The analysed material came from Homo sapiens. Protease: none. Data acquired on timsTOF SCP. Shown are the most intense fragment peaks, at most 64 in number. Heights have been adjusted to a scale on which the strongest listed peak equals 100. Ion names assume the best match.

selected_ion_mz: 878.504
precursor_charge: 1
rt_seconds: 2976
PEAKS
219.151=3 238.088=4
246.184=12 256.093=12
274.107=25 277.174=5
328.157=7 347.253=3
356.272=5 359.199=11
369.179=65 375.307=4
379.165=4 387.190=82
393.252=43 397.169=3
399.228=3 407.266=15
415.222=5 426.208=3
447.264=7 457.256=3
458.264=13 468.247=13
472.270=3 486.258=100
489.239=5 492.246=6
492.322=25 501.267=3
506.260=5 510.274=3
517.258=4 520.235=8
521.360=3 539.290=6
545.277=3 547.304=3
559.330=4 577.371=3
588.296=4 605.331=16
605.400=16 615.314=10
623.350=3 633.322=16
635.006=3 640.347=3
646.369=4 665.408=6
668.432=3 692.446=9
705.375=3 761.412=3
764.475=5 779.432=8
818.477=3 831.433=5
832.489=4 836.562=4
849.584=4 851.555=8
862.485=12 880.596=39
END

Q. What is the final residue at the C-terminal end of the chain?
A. The residue is valine (V).

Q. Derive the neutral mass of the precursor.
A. 877.497 Da, from (m/z − 1.00728) × 1.

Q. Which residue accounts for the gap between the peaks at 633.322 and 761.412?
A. Here the gap is 128.090, a match for lysine (K) with its residue mass of 128.095.

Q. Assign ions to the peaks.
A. 246.184 -> y2; 393.252 -> y3; 492.322 -> y4; 605.400 -> y5; 692.446 -> y6; 274.107 -> b3; 387.190 -> b4; 486.258 -> b5; 633.322 -> b6; 761.412 -> b7; 369.179 -> b4-H2O; 468.247 -> b5-H2O; 615.314 -> b6-H2O; 359.199 -> a4; 458.264 -> a5; 605.331 -> a6; 447.264 -> internal SLVF

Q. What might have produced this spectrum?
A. DASLVFKV [very strong, 99%]

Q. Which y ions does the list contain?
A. y2, y3, y4, y5 and y6.

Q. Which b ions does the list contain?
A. b3, b4, b5, b6 and b7.

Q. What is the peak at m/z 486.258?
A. For m/z 486.258, the assignment is b5: the first 5 residues (DASLV), charge 1+.